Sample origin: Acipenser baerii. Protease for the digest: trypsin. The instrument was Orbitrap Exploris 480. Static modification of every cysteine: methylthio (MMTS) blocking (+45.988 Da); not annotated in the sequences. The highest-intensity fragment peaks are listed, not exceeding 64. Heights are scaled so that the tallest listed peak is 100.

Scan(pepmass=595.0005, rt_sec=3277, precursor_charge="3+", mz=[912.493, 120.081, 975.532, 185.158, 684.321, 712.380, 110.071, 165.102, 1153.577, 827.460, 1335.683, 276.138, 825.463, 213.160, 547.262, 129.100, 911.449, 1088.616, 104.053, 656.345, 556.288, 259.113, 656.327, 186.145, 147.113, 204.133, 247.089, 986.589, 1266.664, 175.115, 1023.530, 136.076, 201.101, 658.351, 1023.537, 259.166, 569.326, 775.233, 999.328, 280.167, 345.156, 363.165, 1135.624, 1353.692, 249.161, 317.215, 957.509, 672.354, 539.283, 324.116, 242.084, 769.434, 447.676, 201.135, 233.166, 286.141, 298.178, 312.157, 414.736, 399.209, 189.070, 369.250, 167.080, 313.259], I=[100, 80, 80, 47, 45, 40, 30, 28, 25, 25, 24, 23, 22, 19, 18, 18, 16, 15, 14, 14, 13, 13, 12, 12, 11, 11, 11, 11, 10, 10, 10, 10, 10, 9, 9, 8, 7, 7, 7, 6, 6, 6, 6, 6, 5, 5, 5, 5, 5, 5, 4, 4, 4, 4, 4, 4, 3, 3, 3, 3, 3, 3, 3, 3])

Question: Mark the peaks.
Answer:
110.071: Imm-H
120.081: Imm-F
147.113: y1
204.133: y2
317.215: y3
399.209: b6++
547.262: b4
656.327: a5
684.321: b5
911.449: b7
986.589: y9
1153.577: b9
1266.664: b10
1335.683: b11-H2O
1353.692: b11

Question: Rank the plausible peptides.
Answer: REFNHINLELSLLGK
Est. probability: 99%

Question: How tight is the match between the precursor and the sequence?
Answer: The m/z should be 595.0002 in theory, so the error is +0.5 ppm.

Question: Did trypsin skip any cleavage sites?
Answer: 1; cleavage was missed after R1.